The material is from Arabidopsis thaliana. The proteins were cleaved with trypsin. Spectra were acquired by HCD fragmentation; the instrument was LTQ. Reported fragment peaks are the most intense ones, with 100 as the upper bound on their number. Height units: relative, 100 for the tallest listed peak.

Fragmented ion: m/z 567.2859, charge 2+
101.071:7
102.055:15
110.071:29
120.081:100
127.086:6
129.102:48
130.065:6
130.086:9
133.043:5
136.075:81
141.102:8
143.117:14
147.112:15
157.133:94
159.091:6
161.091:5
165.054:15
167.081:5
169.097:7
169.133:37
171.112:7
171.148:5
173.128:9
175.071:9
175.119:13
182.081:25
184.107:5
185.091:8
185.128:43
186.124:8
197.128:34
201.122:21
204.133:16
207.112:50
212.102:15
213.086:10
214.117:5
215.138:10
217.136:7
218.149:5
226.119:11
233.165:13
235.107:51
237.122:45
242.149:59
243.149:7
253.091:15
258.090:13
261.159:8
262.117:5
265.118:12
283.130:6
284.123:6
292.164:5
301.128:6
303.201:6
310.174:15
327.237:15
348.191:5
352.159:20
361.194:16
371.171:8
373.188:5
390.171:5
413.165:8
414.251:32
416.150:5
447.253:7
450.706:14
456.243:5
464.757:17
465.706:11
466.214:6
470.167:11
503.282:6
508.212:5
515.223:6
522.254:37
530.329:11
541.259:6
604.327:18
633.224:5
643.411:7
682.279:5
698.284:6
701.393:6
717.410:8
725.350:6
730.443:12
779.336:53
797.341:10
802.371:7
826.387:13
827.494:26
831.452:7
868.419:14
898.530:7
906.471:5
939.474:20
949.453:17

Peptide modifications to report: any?
Yes, the peptide carries carbamidomethylation on C6.

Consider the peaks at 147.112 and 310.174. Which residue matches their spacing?
The step is 163.062; tyrosine (Y) has residue mass 163.063 and matches it.

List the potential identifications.
AIGLPC[Carbamidomethyl]PDYK - 0.99

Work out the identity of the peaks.
157.13 [a2+], 136.08 [imm. Y], 242.15 [b3+], 779.34 [y6+], 129.10 [y1-H2O+], 185.13 [b2+], 522.25 [y4+], 147.11 [y1+], 310.17 [y2+], 470.17 [internal-PC[Carbamidomethyl]PD], 130.09 [y1-NH3+], 371.17 [internal-LPC[Carbamidomethyl]], 466.21 [y8-H2O++], 390.17 [y6++], 682.28 [y5+], 133.04 [imm. C(cam)], 292.16 [y2-H2O+]